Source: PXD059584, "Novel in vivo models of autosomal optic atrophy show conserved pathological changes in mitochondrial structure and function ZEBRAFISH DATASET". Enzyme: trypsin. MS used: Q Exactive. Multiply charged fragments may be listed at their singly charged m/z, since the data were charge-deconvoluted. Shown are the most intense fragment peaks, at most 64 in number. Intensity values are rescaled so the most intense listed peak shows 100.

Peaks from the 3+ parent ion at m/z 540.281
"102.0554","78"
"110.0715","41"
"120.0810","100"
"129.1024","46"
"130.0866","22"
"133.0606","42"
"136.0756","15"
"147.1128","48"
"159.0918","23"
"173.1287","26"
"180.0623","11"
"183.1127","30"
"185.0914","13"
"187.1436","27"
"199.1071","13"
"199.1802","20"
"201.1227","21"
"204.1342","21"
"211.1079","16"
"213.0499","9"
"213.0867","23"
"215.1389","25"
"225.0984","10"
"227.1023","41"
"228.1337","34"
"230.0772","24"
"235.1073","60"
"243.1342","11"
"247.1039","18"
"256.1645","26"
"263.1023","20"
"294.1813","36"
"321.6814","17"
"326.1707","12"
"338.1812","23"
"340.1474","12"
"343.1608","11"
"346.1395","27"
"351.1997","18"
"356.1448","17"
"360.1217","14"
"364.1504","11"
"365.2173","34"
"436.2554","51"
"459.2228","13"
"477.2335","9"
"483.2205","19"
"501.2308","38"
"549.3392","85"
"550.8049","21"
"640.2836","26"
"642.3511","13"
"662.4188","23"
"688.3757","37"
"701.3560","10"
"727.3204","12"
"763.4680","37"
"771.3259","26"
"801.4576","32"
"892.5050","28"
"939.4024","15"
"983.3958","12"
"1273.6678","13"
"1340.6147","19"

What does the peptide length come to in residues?
Residue count: 15.

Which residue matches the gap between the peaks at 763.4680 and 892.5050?
The residue mass of glutamate (E) is 129.0426, which matches the gap of 129.0370.

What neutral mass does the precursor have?
1617.821 Da, the result of (m/z minus 1.00728) times 3.

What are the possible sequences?
#1 LNGTDPEETILAAFK | 0.99

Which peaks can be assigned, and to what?
immonium E 102.0554
immonium F 120.0810
y(1)-H2O 129.1024
y(1)-NH3 130.0866
y(1) 147.1128
y(3)++ 183.1127
b(2)-NH3 211.1079
b(2) 228.1337
int(LAA) 256.1645
y(2) 294.1813
int(PEE) 356.1448
y(3) 365.2173
y(4) 436.2554
b(5)-H2O 483.2205
b(5) 501.2308
y(5) 549.3392
y(10)-H2O++ 550.8049
y(6) 662.4188
b(7) 727.3204
y(7) 763.4680
y(8) 892.5050
b(9)-H2O 939.4024

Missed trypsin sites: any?
No missed cleavages.

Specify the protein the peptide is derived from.
Myosin light chain 2 Mlc2a (myl7, Q801M3), residues 94 to 108.

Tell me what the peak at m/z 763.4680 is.
Ion y(7) is the peak at m/z 763.4680: the last 7 residues (TILAAFK), charge 1+.

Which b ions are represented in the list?
b2, b5 and b7.